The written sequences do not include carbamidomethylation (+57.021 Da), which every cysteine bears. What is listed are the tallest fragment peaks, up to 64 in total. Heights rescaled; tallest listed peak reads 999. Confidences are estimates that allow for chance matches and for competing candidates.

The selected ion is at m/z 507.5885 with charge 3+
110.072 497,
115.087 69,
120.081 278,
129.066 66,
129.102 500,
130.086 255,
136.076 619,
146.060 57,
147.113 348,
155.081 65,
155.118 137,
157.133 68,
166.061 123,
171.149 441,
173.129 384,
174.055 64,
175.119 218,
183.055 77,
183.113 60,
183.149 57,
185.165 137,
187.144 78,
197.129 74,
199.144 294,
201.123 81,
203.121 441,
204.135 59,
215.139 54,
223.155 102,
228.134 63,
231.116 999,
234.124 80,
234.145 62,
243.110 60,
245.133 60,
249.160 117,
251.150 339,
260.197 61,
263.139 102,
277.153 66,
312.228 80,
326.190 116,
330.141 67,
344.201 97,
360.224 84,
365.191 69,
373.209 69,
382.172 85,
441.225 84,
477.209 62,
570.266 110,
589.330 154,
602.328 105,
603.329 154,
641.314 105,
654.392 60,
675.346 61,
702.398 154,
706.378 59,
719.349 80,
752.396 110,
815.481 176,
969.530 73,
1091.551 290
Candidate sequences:
  LHW[Trp->Kynurenin]EAQYSNQIK 0.90
Formula: C68H101N19O21
Monoisotopic mass: 1519.7419 Da
Intensity explained: 32%
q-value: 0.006
Source protein: E1 ubiquitin-activating enzyme (LOC118269427, A0A2H1X2R9)
Protein positions: 700-711
Protein's organism: Spodoptera frugiperda
Neutral mass: 1519.744 Da
Residues the ladder does not order: L1-H2, A5-Q6, S8-Q10
Marked peaks: 136.076: imm(Y), 129.102: y1-H2O, 110.072: imm(H), 147.113: y1, 251.150: b2, 130.086: y1-NH3, 589.330: y5, 570.266: b4, 752.396: y6, 223.155: a2, 441.225: b3, 330.141: int. SNQ, 260.197: y2

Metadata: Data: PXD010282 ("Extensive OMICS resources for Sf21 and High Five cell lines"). Species in the dataset: Spodoptera frugiperda and Trichoplusia ni. Sample details: strain: Sf21; material: cells; extract: tryptic peptides, high pH reversed-phase prefractionated; method: MaxQuant Andromeda peak list, HCD FTMS. Protein digestion was performed with trypsin. Note that fragments of known charge are reported as if singly charged.